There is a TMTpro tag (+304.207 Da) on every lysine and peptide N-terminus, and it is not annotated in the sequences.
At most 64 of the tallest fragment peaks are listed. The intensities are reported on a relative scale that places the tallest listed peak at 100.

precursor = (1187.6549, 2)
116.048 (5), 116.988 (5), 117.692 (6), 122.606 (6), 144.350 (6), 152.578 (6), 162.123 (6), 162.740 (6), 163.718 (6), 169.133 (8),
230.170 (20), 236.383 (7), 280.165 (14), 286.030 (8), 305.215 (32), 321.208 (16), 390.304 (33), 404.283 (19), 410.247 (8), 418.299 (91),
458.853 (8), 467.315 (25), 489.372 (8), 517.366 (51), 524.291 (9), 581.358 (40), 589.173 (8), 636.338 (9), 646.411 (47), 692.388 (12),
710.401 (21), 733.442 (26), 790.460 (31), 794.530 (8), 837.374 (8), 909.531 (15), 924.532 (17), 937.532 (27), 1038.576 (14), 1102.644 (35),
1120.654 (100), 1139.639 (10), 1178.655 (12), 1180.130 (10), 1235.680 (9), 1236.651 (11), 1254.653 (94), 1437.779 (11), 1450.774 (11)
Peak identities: -
Peptide matches: no peptide assigned
Precursor neutral mass: 2373.295 Da

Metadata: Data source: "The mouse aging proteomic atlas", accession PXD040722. Sampled organism(s): Mus musculus. Recorded for this sample: strain: C57BL/6J; genotype: wild type; mixed in run: ages 6, 15, 24 and 30 months. Digest: trypsin. Acquired on Orbitrap Fusion Lumos.